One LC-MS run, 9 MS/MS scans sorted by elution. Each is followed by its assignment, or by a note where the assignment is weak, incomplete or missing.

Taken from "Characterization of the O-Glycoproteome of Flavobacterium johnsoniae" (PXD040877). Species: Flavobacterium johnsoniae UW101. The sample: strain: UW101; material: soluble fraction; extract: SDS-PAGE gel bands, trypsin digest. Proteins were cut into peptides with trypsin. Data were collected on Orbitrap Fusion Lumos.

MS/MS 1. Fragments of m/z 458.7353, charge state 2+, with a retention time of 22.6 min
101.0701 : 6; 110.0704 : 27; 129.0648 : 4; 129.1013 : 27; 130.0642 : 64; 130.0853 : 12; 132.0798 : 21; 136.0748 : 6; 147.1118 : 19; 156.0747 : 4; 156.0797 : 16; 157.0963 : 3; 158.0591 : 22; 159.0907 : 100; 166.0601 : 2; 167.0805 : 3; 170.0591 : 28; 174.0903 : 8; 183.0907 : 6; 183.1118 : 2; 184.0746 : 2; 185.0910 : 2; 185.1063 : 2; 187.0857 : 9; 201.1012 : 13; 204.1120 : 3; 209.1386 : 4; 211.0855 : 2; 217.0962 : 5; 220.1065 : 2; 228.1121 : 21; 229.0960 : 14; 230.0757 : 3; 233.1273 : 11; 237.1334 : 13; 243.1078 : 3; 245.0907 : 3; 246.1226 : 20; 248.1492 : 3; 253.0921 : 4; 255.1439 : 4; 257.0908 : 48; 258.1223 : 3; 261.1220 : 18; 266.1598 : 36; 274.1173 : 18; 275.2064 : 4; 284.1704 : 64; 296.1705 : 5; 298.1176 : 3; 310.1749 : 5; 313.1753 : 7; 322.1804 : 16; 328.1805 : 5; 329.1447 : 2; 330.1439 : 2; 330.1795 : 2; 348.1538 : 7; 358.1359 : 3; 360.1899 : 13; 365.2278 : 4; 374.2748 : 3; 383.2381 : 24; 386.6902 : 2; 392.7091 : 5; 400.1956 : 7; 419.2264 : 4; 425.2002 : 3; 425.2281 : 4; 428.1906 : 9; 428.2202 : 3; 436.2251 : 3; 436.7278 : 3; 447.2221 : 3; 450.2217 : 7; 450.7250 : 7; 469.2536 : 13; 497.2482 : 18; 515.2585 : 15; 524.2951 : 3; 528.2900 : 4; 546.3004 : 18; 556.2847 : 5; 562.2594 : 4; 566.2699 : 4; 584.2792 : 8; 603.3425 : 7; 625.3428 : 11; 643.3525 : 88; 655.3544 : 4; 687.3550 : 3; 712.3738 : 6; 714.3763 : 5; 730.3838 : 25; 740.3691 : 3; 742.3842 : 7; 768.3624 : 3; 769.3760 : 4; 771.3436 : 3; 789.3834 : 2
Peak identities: imm. H (110.07); y1-H2O (129.10); y1-NH3 (130.09); imm. Y (136.07); y1 (147.11); imm. W (159.09); a2 (246.12); y2-H2O (266.16); b2 (274.12); y2 (284.17); y5^2 (322.18); SPY-H2O internal (330.14); SPY internal (348.15); PYV internal (360.19); y3-H2O (365.23); y3 (383.24); YVH internal (400.20); SPYV internal (447.22); p-NH3^2 (450.22); p-NH3^2 isotope (450.73); PYVH internal (497.25); y4-H2O (528.29); y4 (546.30); y5 (643.35); y6-H2O (712.37); y6 (730.38)
Interpretation: WSPYVHK
How sure: near certain
Calculated mass: 915.4603 Da
Share of listed intensity explained: 51%
Residues the ladder does not order: none

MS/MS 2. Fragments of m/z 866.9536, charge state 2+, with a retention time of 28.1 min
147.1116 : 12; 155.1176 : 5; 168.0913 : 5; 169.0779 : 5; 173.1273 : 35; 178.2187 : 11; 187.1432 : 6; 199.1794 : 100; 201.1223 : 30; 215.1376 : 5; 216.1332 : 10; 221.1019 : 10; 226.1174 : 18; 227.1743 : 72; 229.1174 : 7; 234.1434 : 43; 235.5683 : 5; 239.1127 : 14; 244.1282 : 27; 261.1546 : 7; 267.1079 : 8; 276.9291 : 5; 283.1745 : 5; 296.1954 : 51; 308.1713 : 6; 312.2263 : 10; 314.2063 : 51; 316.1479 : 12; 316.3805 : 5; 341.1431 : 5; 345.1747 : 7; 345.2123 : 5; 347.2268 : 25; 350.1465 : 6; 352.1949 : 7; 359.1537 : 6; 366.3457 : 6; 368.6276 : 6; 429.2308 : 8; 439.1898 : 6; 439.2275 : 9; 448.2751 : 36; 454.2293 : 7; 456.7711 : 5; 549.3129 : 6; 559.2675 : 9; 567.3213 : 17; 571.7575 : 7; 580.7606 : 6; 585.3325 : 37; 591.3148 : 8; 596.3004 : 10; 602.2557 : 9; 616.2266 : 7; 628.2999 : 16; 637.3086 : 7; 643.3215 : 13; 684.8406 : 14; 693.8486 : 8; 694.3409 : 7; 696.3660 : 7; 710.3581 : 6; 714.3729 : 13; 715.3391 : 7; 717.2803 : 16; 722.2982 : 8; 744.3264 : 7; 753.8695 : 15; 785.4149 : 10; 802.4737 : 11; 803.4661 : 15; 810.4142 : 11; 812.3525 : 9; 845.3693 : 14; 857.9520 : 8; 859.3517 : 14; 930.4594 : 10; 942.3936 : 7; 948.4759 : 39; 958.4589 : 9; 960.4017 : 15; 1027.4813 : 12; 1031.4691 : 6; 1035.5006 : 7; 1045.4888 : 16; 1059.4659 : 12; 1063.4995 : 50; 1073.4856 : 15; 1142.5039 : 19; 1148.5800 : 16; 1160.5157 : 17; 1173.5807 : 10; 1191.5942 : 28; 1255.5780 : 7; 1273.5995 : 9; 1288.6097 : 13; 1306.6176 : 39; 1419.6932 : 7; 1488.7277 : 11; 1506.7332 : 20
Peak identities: y1 (147.11); LS-CO internal (173.13); TL-CO internal (187.14); a2 (199.18); LS internal (201.12); TL internal (215.14); y2-H2O (216.13); HT-H2O internal (221.10); b2 (227.17); ID internal (229.12); y2 (234.14); HT internal (239.11); DK internal (244.13); EH internal (267.11); b3-H2O (296.20); b3 (314.21); SID internal (316.15); y3 (347.23); HTL internal (352.19); DKD internal (359.15); LSID internal (429.23); AEHT internal (439.19); HTLS internal (439.23); y4 (448.28); y5-H2O (567.32); y5 (585.33); y10^2 (596.30); b11^2 (643.32); b12-H2O^2 (684.84); b12^2 (693.85); y6-H2O (696.37); y12^2 (710.36); y6 (714.37); y13^2 (753.87); y7 (785.41); y14^2 (810.41); p-H2O^2 (857.95); y8-H2O (930.46); y8 (948.48); y9-H2O (1045.49); y9 (1063.50); b10 (1148.58); y10-H2O (1173.58); y10 (1191.59); y11-H2O (1288.61); y11 (1306.62); y12 (1419.69); y13-H2O (1488.73); y13 (1506.73)
Interpretation: ILSIDKDYAEHTLSK
How sure: near certain
Calculated mass: 1731.9043 Da
Share of listed intensity explained: 69%
Residues the ladder does not order: none

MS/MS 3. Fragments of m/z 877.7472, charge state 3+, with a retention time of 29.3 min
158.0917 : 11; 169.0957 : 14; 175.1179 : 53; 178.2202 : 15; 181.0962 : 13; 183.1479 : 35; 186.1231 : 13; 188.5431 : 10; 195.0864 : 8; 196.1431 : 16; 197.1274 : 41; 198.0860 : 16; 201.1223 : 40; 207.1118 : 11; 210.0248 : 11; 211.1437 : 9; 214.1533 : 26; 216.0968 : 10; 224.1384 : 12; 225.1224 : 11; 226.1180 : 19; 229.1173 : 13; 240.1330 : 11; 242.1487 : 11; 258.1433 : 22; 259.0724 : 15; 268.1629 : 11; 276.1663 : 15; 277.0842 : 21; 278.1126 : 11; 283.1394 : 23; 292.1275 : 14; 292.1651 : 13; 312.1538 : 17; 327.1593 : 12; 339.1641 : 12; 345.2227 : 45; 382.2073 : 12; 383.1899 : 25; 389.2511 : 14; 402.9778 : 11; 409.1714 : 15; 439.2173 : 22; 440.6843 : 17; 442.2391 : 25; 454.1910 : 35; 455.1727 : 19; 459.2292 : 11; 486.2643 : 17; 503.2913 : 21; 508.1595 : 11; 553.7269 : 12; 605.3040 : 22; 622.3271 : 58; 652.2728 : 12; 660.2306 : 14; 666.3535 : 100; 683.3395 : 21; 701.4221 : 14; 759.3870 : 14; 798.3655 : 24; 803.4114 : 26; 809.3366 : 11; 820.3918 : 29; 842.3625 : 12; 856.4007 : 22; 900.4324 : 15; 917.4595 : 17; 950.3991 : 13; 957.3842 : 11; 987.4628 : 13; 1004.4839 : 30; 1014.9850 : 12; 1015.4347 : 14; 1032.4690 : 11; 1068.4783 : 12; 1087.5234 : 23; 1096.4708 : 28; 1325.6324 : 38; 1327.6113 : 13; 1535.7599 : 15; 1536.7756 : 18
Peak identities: y2-H2O (258.14); b2 (292.17); y3 (439.22); b5 (605.30); y5 (683.34); y13-H2O^2 (759.39); y6 (798.37); b7 (820.39); b8-NH3 (950.40); b9-CH4SO (1032.47); a9 (1068.48); b9 (1096.47); y11 (1325.63); y13 (1535.76); y13 isotope (1536.78)
Interpretation: KYQNASQM[Oxidation]EPIGDLNKDLMYEK
How sure: very likely
Calculated mass: 2630.2356 Da
Share of listed intensity explained: 19%
Residues the ladder does not order: K1-Y2, Q3-A5, S6-Q7, M8-E9, P10-I11, G12-K16, L18-M19, Y20-K22

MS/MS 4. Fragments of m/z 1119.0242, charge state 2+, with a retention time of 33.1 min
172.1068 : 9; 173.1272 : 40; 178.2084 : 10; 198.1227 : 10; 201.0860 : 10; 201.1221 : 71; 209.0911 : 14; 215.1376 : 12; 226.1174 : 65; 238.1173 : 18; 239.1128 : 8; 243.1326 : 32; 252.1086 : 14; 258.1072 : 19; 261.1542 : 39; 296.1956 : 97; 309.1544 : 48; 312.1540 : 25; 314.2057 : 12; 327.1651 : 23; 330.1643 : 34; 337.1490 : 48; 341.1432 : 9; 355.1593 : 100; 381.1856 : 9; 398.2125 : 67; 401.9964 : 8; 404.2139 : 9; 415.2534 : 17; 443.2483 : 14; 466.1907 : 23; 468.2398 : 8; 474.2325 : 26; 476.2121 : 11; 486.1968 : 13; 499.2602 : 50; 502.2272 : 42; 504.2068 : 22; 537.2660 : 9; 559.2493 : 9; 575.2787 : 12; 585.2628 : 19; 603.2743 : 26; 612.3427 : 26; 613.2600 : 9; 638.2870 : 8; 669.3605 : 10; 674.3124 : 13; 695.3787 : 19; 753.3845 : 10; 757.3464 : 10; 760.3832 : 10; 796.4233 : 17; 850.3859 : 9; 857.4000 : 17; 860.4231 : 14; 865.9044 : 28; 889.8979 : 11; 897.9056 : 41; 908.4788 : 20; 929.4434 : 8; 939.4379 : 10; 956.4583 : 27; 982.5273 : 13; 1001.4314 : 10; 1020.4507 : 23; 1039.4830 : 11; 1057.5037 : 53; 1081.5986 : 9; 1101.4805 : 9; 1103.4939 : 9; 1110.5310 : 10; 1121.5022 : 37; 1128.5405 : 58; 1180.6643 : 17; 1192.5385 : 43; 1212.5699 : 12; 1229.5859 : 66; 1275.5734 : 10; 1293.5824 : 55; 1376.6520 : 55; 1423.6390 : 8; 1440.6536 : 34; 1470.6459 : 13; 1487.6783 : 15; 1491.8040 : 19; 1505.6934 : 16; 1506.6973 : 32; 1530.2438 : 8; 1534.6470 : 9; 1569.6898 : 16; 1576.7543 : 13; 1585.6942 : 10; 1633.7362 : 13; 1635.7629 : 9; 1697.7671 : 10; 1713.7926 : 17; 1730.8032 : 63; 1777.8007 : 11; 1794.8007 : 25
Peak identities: a2 (173.13); b2 (201.12); PGA internal (226.12); GAE internal (258.11); y2 (261.15); b3-H2O (296.20); SIE-H2O internal (312.15); b3 (314.21); SIE internal (330.16); EPGA internal (355.16); y3-NH3 (381.19); y3 (398.21); a4 (415.25); b4 (443.25); y4 (499.26); PGAEF internal (502.23); PGAEFT internal (603.27); y5 (612.34); y11-H2O^2 (638.29); y6-CH4SO (695.38); y7-CH4SO (796.42); y7 (860.42); y16-CH4SO^2 (865.90); y16^2 (897.91); y8-CH4SO (956.46); y8 (1020.45); y9-CH4SO (1057.50); y9-H2O (1103.49); y9 (1121.50); y10-CH4SO (1128.54); y10 (1192.54); y11-CH4SO (1229.59); y11-H2O (1275.57); y11 (1293.58); y12-CH4SO (1376.65); y12 (1440.65); y13-CH4SO (1505.69); y13 (1569.69); y15 (1697.77); y16-CH4SO (1730.80); y16 (1794.80)
Interpretation: LSIEPGAEFTATC[Carbamidomethyl]TM[Oxidation]LTHNK
How sure: near certain
Calculated mass: 2236.0504 Da
Share of listed intensity explained: 64%
Residues the ladder does not order: L1-S2, G6-A7, T14-M15, N19-K20

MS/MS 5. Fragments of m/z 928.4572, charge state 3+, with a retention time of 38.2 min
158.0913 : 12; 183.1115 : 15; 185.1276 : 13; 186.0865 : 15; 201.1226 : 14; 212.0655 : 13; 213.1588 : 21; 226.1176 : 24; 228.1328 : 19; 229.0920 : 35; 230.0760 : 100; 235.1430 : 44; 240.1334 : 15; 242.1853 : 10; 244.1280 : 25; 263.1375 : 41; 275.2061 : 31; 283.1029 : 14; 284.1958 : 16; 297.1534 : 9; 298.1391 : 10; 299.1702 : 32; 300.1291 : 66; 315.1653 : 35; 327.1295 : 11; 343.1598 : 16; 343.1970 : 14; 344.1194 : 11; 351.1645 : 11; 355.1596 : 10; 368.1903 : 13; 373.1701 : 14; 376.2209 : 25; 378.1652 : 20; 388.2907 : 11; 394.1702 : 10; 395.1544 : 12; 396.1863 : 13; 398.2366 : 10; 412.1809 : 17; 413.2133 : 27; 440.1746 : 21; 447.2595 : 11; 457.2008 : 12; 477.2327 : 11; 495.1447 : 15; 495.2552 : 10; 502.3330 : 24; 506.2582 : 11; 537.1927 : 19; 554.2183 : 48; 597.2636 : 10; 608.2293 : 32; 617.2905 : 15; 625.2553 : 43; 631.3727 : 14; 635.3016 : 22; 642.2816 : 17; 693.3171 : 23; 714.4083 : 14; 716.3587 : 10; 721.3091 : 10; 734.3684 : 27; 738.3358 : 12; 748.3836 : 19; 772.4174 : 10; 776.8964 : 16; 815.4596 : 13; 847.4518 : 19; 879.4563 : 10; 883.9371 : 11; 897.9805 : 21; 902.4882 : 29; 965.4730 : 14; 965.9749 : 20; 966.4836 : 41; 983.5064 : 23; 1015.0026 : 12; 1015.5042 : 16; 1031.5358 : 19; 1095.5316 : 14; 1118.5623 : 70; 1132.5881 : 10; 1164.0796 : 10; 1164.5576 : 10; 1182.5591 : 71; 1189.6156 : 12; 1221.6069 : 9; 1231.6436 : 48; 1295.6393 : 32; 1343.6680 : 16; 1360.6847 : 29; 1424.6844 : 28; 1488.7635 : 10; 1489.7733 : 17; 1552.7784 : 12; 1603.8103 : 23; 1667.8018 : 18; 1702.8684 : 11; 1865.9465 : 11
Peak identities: b3-H2O (212.07); b3 (230.08); y2 (275.21); AIV internal (284.20); NAI internal (299.17); NNA internal (300.13); a4 (315.17); b4 (343.16); VDK internal (343.20); DKE-H2O internal (355.16); DKE internal (373.17); IVY internal (376.22); YVD internal (378.17); y3 (388.29); NAIV internal (398.24); LNNA internal (413.21); b5-NH3 (440.17); AIVY internal (447.26); b5 (457.20); VYVD internal (477.23); y4 (502.33); YVDK internal (506.26); b6-NH3 (554.22); b7-NH3 (625.26); y5 (631.37); b7 (642.28); y6-CH4SO (714.41); b8-NH3 (738.34); y13^2 (776.90); y7-CH4SO (815.46); y7 (879.46); y15^2 (883.94); y8-CH4SO (902.49); y16^2 (965.47); y16^2 isotope (965.97); y8 (966.48); y17^2 (1015.00); y17^2 isotope (1015.50); y9-CH4SO (1031.54); y9 (1095.53); y10-CH4SO (1118.56); y20^2 (1164.08); y10-H2O (1164.56); y10 (1182.56); y11-CH4SO (1231.64); y11 (1295.64); y12-CH4SO (1360.68); y12 (1424.68); y13 (1552.78); y14-CH4SO (1603.81); y14 (1667.80); y15-CH4SO (1702.87); y16-CH4SO (1865.95)
Interpretation: GGDLNNAIVYVDKEISESTM[Oxidation]ENLKK
How sure: near certain
Calculated mass: 2782.3695 Da
Share of listed intensity explained: 61%
Residues the ladder does not order: G1-D3, N6-A7, T19-M20

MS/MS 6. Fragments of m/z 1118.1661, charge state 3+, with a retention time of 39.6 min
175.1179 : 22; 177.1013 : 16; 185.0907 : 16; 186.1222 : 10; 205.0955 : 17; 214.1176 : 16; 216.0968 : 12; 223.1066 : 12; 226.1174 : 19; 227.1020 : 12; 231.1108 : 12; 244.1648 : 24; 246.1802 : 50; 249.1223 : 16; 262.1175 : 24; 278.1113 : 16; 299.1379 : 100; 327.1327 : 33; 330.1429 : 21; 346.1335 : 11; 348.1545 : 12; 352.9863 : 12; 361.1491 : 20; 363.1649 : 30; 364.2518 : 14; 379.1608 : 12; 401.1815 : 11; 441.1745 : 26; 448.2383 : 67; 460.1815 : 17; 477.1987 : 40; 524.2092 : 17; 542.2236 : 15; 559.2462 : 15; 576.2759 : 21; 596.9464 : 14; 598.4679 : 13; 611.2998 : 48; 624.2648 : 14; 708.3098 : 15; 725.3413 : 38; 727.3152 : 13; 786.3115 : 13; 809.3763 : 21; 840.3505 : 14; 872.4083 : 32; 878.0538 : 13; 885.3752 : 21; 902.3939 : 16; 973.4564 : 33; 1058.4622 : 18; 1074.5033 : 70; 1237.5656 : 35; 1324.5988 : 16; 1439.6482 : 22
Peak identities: FG-CO internal (177.10); PS internal (185.09); NV-CO internal (186.12); FG internal (205.10); NV internal (214.12); NT internal (216.10); TF-H2O internal (231.11); y2 (246.18); TF internal (249.12); FN internal (262.12); YN internal (278.11); a2 (299.14); b2 (327.13); PSY-H2O internal (330.14); PSY internal (348.15); YNT-H2O internal (361.15); NTF internal (363.16); YNT internal (379.16); b3 (441.17); y4 (448.24); PSYE internal (477.20); b4-H2O (524.21); b4 (542.22); y5 (611.30); PSYEF internal (624.26); y6-NH3 (708.31); y6 (725.34); b6-NH3 (786.31); y7 (872.41); b7-NH3 (885.38); b7 (902.39); y8 (973.46); b18^2 (1058.46); y9 (1074.50); y10 (1237.57); y11 (1324.60)
Interpretation: YYNTFNVKPSYEFGFGNSYTTFNYSDVK
How sure: very likely
Calculated mass: 3351.5037 Da
Share of listed intensity explained: 76%
Residues the ladder does not order: F5-V7, K8-N17, S25-D26, V27-K28

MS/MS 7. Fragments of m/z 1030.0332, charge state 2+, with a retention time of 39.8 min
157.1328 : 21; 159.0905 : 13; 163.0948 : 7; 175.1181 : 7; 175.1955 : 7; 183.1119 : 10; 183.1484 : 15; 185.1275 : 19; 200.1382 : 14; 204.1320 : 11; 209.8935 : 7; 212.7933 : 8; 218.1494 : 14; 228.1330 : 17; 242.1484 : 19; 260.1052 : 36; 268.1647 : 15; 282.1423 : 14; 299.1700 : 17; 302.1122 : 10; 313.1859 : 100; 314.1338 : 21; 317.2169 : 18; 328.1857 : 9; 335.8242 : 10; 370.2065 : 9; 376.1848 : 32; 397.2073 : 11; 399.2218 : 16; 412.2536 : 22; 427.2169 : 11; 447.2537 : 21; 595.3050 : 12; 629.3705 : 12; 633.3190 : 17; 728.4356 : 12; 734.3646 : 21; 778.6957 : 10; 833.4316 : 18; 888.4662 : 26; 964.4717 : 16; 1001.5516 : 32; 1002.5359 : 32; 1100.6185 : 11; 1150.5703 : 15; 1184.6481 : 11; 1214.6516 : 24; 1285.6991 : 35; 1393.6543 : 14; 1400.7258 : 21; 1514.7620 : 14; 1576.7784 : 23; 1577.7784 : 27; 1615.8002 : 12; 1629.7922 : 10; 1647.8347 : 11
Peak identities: a2 (157.13); b2 (185.13); y2 (204.13); VAP internal (268.16); QVA internal (299.17); b3 (313.19); PTD internal (314.13); b4 (412.25); PTDI internal (427.22); y5 (447.25); y7 (633.32); y8 (734.36); y9 (833.43); y10 (964.47); y12 (1150.57); y16 (1576.78); y16 isotope (1577.78); y17-H2O (1629.79)
Interpretation: AIQVAPTDISVMVTGESGVGK
How sure: near certain
Calculated mass: 2058.0667 Da
Share of listed intensity explained: 41%
Residues the ladder does not order: A1-I2, P6-I9, S10-V11, G15-E16, S17-V19, G20-K21
Probably mixed in: MQWTNDANVLC[Carbamidomethyl]VQVLNR/2 at m/z 1031.00, with y1 (175.12); b2 (260.11); y5 (629.37); y6 (728.44); y7 (888.47); y8 (1001.55); y9 (1100.62); y11 (1285.70); y12 (1400.73); y13 (1514.76)

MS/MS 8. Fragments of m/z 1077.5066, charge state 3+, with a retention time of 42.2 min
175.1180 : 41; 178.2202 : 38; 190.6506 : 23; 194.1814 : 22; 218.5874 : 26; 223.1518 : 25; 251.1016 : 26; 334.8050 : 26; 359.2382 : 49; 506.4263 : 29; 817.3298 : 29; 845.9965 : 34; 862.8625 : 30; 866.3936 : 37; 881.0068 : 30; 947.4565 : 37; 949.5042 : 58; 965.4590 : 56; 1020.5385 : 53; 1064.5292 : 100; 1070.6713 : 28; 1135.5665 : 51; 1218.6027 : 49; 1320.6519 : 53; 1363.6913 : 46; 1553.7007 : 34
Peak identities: y1 (175.12); YS internal (251.10); y3 (359.24); b8 (866.39); b9-H2O (947.46); y8 (949.50); b9 (965.46); y9 (1020.54); b10 (1064.53); b11 (1135.57); y11-CH4SO (1218.60)
Interpretation: ADVIHDNTVVAIDYSAYTDM[Oxidation]ANEALYAIR
How sure: very likely
Calculated mass: 3229.5238 Da
Share of listed intensity explained: 54%
Residues the ladder does not order: A1-T8, I12-M20, N22-Y26, A27-I28

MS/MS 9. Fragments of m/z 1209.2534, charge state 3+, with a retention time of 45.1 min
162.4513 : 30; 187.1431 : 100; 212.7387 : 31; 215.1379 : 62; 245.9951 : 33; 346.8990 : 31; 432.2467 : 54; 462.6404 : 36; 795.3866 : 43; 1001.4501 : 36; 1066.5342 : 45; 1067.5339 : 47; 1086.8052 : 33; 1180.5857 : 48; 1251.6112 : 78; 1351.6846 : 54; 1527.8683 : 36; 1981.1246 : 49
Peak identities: a2 (187.14); b2 (215.14); y4 (432.25); y7 (795.39); y10 (1066.53); y10 isotope (1067.53); y11 (1180.59); y12 (1251.61)
Interpretation: TLEDFKPEM[Oxidation]VAGHSLGEFSALVANGTLSFEDGLK
How sure: toss-up